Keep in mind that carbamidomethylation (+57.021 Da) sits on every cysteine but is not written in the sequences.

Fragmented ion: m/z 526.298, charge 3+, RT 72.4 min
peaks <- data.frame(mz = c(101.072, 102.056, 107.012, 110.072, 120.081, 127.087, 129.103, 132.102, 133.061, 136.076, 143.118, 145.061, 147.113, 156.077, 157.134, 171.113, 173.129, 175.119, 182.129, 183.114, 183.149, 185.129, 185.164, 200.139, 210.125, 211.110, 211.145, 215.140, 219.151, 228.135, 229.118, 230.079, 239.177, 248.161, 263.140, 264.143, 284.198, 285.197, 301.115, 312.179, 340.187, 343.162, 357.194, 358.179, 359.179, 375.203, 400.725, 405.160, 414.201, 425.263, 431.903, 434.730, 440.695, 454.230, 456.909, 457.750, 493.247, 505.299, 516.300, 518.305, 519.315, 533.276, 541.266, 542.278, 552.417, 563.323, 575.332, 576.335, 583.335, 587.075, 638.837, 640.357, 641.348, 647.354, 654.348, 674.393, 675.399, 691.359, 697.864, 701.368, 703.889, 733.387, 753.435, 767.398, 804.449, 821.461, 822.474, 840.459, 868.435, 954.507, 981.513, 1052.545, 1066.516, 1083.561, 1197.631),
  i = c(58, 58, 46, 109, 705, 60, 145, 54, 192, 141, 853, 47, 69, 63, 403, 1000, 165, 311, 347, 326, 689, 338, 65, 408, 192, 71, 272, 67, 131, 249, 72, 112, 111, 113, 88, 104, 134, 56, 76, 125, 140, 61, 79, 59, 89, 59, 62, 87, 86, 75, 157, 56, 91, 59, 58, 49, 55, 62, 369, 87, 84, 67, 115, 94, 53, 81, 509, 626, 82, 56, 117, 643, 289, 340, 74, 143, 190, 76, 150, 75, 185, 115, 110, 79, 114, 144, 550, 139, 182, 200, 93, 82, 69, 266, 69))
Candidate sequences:
  AVLPIENSLGGTIHR, probability 99%
Chemical formula: C69H117N21O21
Backbone bonds with an ion: 11 of 14
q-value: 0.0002
Precursor neutral mass: 1575.872 Da
Ion assignments: 171.11 [b2], 143.12 [a2], 640.36 [y6], 822.47 [y8-H2O], 647.35 [y12^2], 175.12 [y1], 1083.56 [y10], 228.14 [int(LGG)], 954.51 [y9], 703.89 [y13^2], 431.90 [y12^3], 340.19 [int(PIE)], 840.46 [y8], 284.20 [b3], 312.18 [y2], 638.84 [y12-NH3^2], 541.27 [int(PIENS)], 753.44 [y7], 110.07 [imm. H], 542.28 [y10^2], 583.34 [y5], 425.26 [y3], 654.35 [int(PIENSL)], 1066.52 [y10-NH3], 533.28 [y10-H2O^2], 454.23 [int(PIEN)], 102.06 [imm. E]

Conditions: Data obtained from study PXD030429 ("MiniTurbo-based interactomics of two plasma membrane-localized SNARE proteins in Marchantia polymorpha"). The sample was taken from Marchantia polymorpha. The study sets up miniTurbo-based proximity biotin labelling in the liverwort Marchantia polymorpha, using the plasma membrane SNARE proteins MpSYP12A and MpSYP13B as baits. Streptavidin pulldowns are compared with a Myc co-immunoprecipitation approach to identify candidate interactors of each SNARE. The proteins were cleaved with trypsin. Instrument: Q Exactive, HCD.